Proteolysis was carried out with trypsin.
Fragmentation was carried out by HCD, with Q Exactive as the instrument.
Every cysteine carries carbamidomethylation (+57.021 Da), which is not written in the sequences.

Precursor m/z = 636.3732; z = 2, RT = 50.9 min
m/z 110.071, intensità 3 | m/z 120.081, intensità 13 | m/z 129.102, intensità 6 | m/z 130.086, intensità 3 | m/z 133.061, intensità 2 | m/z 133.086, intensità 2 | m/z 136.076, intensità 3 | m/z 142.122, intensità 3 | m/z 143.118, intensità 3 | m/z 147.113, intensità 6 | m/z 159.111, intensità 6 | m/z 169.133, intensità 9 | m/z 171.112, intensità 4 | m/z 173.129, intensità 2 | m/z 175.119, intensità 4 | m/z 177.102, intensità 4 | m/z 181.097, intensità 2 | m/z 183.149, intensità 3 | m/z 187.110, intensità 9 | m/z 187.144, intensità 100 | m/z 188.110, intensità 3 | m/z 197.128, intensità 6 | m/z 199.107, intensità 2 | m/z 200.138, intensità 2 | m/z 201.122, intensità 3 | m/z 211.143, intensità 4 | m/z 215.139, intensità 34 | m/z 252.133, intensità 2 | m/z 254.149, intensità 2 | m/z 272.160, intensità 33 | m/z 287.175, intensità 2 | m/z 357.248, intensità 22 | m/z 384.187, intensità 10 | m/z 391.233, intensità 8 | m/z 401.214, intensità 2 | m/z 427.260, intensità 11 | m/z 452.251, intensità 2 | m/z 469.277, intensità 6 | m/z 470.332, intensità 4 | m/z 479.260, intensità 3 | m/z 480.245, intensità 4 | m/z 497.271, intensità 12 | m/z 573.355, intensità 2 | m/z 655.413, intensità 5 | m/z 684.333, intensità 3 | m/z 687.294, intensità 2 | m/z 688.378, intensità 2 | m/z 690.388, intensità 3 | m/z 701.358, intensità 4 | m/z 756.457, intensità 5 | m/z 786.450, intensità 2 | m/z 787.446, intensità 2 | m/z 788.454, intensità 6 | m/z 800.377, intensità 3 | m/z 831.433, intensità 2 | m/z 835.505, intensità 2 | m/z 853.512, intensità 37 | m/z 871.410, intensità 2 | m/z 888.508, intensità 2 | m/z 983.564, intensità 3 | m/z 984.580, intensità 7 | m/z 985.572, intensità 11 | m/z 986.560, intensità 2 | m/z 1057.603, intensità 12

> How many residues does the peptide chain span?
Residues: 12.

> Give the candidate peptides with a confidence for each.
TIGFPTANLPLK
ID confidence: firm, 99%

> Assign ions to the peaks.
a2 at 187.144, y8 at 853.512, b2 at 215.139, b3 at 272.160, y3 at 357.248, F immonium at 120.081, y10 at 1057.603, internal PTANL at 497.271, y8²⁺ at 427.260, internal PTAN at 384.187, b2-H2O at 197.128, y1-H2O at 129.102, y1 at 147.113, y6 at 655.413, y7 at 756.457, y4 at 470.332, internal LP at 211.143, internal IG at 171.112, internal LP-CO at 183.149, internal IG-CO at 143.118, y1-NH3 at 130.086, internal PT-H2O at 181.097, internal PT at 199.107, y8-H2O at 835.505, b4-H2O at 401.214, b3-H2O at 254.149